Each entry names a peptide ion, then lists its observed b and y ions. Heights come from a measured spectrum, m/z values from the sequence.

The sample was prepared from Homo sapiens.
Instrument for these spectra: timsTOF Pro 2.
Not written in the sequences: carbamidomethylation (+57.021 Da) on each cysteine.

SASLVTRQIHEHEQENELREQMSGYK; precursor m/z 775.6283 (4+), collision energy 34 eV
mz: 556.28, int: 643 (y9^2)
mz: 611.83, int: 999 (b11^2)
mz: 680.36, int: 650 (b12^2)
mz: 744.88, int: 636 (b13^2)
mz: 842.37, int: 489 (y7)
mz: 870.90, int: 217 (y14^2)
mz: 873.43, int: 580 (b15^2)
mz: 939.43, int: 873 (y15^2)
mz: 956.55, int: 810 (b9)
mz: 994.97, int: 755 (b17^2)
mz: 1129.02, int: 859 (y18^2)

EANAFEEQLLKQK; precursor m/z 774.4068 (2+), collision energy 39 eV
mz: 275.17, int: 461 (y2)
mz: 403.27, int: 999 (y3)
mz: 516.35, int: 908 (y4)
mz: 629.43, int: 377 (y5)
mz: 662.28, int: 489 (b6)
mz: 757.49, int: 461 (y6)
mz: 791.32, int: 510 (b7)
mz: 1015.58, int: 496 (y8)
mz: 1145.55, int: 370 (b10)
mz: 1162.65, int: 440 (y9)
mz: 1233.68, int: 412 (y10)
mz: 1401.70, int: 671 (b12)

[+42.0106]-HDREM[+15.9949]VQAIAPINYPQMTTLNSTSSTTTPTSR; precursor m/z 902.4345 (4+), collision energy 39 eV
mz: 363.20, int: 999 (y3)
mz: 605.29, int: 739 (b10^2)
mz: 843.40, int: 720 (y16^2)
mz: 897.44, int: 616 (b15^2)
mz: 907.43, int: 396 (y17^2)
mz: 1037.49, int: 58 (y19^2)
mz: 1128.03, int: 266 (b19^2)
mz: 1199.58, int: 707 (y22^2)
mz: 1235.10, int: 623 (y23^2)
mz: 1291.64, int: 493 (y24^2)

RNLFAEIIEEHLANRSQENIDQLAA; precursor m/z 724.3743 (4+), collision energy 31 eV
mz: 479.28, int: 442 (b8^2)
mz: 543.80, int: 567 (b9^2)
mz: 715.36, int: 497 (y13^2)
mz: 733.39, int: 999 (b12^2)
mz: 844.47, int: 532 (b7)
mz: 1247.13, int: 472 (b21^2)
mz: 1312.67, int: 318 (y23^2)

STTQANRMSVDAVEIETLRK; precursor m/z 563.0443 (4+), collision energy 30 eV
mz: 380.24, int: 652 (y6^2)
mz: 416.30, int: 523 (y3)
mz: 444.76, int: 630 (y7^2)
mz: 494.30, int: 619 (y8^2)
mz: 517.35, int: 374 (y4)
mz: 529.81, int: 572 (y9^2)
mz: 538.76, int: 534 (b10^2)
mz: 587.33, int: 652 (y10^2)
mz: 596.27, int: 657 (b11^2)
mz: 636.86, int: 577 (y11^2)
mz: 646.39, int: 988 (y5)
mz: 680.38, int: 588 (y12^2)
mz: 681.33, int: 545 (b13^2)
mz: 759.37, int: 630 (b7)
mz: 759.47, int: 999 (y6)
mz: 888.51, int: 812 (y7)
mz: 890.41, int: 107 (b8)
mz: 916.49, int: 465 (y16^2)
mz: 987.58, int: 930 (y8)
mz: 1058.62, int: 486 (y9)
mz: 1076.52, int: 641 (b10)
mz: 1173.65, int: 299 (y10)

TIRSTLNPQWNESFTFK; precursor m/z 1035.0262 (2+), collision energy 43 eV
mz: 395.23, int: 223 (y3)
mz: 458.27, int: 815 (b4)
mz: 629.33, int: 999 (y5)
mz: 786.45, int: 766 (b7)
mz: 1011.56, int: 757 (b9)
mz: 1283.61, int: 427 (y10)
mz: 1311.68, int: 611 (b11)

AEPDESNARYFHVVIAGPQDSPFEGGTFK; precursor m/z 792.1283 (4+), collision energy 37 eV
mz: 298.14, int: 341 (b3)
mz: 395.23, int: 646 (y3)
mz: 413.17, int: 603 (b4)
mz: 441.72, int: 646 (y8^2)
mz: 485.24, int: 451 (y9^2)
mz: 509.27, int: 999 (y5)
mz: 638.31, int: 366 (y6)
mz: 655.31, int: 55 (y12^2)
mz: 709.31, int: 524 (b12^2)
mz: 775.88, int: 646 (y15^2)
mz: 785.38, int: 579 (y7)
mz: 808.38, int: 859 (b14^2)
mz: 864.92, int: 372 (b15^2)
mz: 882.44, int: 835 (y8)
mz: 900.44, int: 439 (b16^2)
mz: 928.95, int: 116 (b17^2)
mz: 969.47, int: 341 (y9)
mz: 970.42, int: 566 (b9)
mz: 1084.49, int: 475 (y10)
mz: 1099.02, int: 597 (b20^2)
mz: 1142.54, int: 475 (b21^2)
mz: 1366.63, int: 225 (y13)

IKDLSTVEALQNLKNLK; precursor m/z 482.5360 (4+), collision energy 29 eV
mz: 121.60, int: 73 (b2^2)
mz: 357.21, int: 625 (b3)
mz: 374.24, int: 715 (y3)
mz: 502.33, int: 804 (y4)
mz: 521.32, int: 788 (y9^2)
mz: 585.85, int: 894 (y10^2)
mz: 615.42, int: 894 (y5)
mz: 656.86, int: 999 (b12^2)
mz: 658.38, int: 918 (b6)
mz: 729.42, int: 577 (y13^2)
mz: 729.46, int: 487 (y6)
mz: 757.45, int: 382 (b7)
mz: 857.52, int: 666 (y7)
mz: 970.60, int: 593 (y8)
mz: 1041.64, int: 512 (y9)

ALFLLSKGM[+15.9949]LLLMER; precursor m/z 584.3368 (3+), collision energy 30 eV
mz: 332.20, int: 113 (b3)
mz: 445.28, int: 195 (b4)
mz: 553.81, int: 113 (y9^2)
mz: 558.36, int: 190 (b5)
mz: 597.32, int: 123 (y10^2)
mz: 653.86, int: 150 (y11^2)
mz: 783.94, int: 999 (y13^2)
mz: 788.95, int: 108 (b14^2)
mz: 840.48, int: 231 (y14^2)
mz: 921.49, int: 63 (y7)
mz: 1106.61, int: 72 (y9)
mz: 1193.64, int: 50 (y10)

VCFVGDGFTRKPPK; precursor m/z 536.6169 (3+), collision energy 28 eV
mz: 260.11, int: 621 (b2)
mz: 341.22, int: 621 (y3)
mz: 407.17, int: 481 (b3)
mz: 465.78, int: 608 (y8^2)
mz: 469.31, int: 103 (y4)
mz: 551.80, int: 535 (y10^2)
mz: 601.34, int: 312 (y11^2)
mz: 634.32, int: 452 (b11^2)
mz: 674.87, int: 999 (y12^2)
mz: 726.46, int: 370 (y6)
mz: 731.37, int: 354 (b13^2)
mz: 754.89, int: 576 (y13^2)
mz: 930.55, int: 197 (y8)
mz: 1102.60, int: 481 (y10)

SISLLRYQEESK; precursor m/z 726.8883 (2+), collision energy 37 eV
mz: 363.19, int: 293 (y3)
mz: 492.23, int: 999 (y4)
mz: 670.42, int: 492 (b6)
mz: 939.45, int: 478 (y7)
mz: 961.55, int: 614 (b8)
mz: 1052.54, int: 471 (y8)
mz: 1090.59, int: 171 (b9)
mz: 1219.63, int: 285 (b10)
mz: 1252.65, int: 549 (y10)